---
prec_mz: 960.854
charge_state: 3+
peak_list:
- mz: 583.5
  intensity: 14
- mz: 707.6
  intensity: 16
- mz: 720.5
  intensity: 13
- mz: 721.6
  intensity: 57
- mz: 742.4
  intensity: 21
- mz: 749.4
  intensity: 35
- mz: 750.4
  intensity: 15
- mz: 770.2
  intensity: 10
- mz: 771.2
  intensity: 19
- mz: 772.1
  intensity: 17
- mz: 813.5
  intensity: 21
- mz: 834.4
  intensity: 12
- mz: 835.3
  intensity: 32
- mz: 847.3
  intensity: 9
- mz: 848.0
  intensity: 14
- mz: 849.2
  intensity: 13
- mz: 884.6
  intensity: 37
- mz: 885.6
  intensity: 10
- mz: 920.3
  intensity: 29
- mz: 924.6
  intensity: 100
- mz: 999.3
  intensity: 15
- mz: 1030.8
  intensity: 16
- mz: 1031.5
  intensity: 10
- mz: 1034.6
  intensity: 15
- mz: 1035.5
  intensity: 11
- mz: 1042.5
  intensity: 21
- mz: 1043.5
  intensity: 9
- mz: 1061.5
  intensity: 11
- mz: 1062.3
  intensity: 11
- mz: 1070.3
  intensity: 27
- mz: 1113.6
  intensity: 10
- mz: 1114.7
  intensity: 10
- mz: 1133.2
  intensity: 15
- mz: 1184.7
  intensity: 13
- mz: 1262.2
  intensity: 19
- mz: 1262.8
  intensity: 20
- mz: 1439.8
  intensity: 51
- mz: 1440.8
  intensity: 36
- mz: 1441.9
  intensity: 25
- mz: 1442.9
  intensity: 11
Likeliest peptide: RPAGNKPLPVSAGPVPSAAASAAAGAANAPNK (very likely)
Modifications: none; Calculated monoisotopic mass: 2879.5366 Da; Share of listed intensity explained: 53%; Bond coverage: 11 of 31; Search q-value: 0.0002; Residues whose order the peaks leave open: R1-L8, P9-V10, S11-A12, G13-V15, P16-A18, S21-A22, G25-A29, P30-K32
Labelled peaks:
mz,ion
720.5,y17++
721.6,b7 or b15++
742.4,y8
770.2,y18++ or b16++
813.5,y9
834.4,b8
847.3,y20++
849.2,b18++
884.6,y10 or b19++
920.3,b20++
999.3,b22++
1030.8,b10
1034.6,b23++
1042.5,y12
1043.5,y12 isotope
1070.3,b24++
1113.6,y13
1184.7,y14
1262.2,b29++
1439.8,y17
1440.8,y17 isotope

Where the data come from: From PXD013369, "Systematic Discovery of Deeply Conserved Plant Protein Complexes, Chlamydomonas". Taxon: Chlamydomonas reinhardtii. The proteins underwent trypsin digestion. Fragments were measured at unit resolution, so match them within 0.5 m/z.